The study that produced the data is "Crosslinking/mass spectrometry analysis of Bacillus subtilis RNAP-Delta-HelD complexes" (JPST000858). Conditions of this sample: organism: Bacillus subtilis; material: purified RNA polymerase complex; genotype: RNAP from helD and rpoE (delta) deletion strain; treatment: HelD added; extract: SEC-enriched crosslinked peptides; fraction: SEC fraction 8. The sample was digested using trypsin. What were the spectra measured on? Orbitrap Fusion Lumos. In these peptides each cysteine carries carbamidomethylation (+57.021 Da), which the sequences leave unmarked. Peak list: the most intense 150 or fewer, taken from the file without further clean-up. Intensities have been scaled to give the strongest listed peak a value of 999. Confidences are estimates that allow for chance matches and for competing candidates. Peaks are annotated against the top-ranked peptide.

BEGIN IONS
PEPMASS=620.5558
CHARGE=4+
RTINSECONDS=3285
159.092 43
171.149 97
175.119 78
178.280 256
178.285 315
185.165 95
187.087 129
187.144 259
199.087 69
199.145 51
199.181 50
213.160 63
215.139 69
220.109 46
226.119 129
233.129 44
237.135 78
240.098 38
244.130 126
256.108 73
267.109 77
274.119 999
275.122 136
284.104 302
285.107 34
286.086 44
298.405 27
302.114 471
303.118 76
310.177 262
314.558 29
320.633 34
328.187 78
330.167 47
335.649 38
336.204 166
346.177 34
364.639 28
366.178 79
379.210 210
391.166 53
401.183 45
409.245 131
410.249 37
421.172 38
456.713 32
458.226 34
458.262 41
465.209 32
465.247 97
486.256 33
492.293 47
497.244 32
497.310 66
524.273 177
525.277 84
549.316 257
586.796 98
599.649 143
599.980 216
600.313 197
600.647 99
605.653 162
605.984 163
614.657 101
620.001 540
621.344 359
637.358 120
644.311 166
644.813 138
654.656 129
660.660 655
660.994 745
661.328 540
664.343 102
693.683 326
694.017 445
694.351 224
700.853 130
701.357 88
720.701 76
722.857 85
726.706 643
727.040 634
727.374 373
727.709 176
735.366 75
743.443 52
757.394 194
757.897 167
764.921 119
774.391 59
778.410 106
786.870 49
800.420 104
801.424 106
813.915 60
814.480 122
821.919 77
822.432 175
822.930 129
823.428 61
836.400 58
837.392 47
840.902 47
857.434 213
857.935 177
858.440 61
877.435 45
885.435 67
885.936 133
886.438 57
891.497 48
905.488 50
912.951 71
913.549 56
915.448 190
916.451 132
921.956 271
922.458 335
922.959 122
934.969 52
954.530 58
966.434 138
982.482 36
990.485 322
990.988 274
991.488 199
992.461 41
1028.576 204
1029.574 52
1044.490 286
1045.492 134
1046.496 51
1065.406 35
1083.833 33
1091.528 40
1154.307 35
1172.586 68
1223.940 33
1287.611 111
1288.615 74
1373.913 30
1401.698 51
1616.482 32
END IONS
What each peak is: y2 310.177; y3 409.245; y4 524.273; y5 637.358; y6 800.420; y7 915.448; y7 2+ 458.226; y8 1044.490; y9 1172.586; y9 2+ 586.796; y10 1287.611; y10 2+ 644.311; y11 2+ 700.853; y12 2+ 757.394; y13 2+ 821.919; y14 2+ 857.434; y15 2+ 921.956; y16 2+ 990.485; y16 3+ 660.660; y17 3+ 693.683; y18 3+ 726.706; b2 302.114; b3 401.183; b7 837.392; b8 966.434; y15-H2O 2+ 912.951; b2-H2O 284.104; a2 274.119; internal-VV-CO 171.149; internal-VV 199.145; internal-VH 237.135; internal-DK 244.130; internal-HE 267.109; internal-LDV 328.187; internal-VVH 336.204; internal-VHE 366.178; internal-VVHE 465.247; internal-LDKE 486.256; immonium W 159.092; a2 13C 275.122; b2-H2O 13C 285.107; b2 13C 303.118; y3 13C 410.249; y4 13C 525.277; y10 2+ 13C 644.813; y16 3+ 13C 660.994; y16 3+ 13C2 661.328; y17 3+ 13C 694.017; y17 3+ 13C2 694.351; y11 2+ 13C 701.357; y18 3+ 13C 727.040; y18 3+ 13C2 727.374; y18 3+ 13C3 727.709; y12 2+ 13C 757.897; y6 13C 801.424; y14 2+ 13C 857.935; y14 2+ 13C2 858.440; y7 13C 916.451; y15 2+ 13C 922.458; y15 2+ 13C2 922.959; y16 2+ 13C 990.988; y16 2+ 13C2 991.488; y8 13C 1045.492; y8 13C2 1046.496; y10 13C 1288.615
Ranking:
1. DWVVHEAELLDKEDYLDVYK (prob. 99%)
Error: -0.6 ppm; Matched intensity: 64%; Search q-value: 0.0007; Order taken from the database: D1-W2, Y19-K20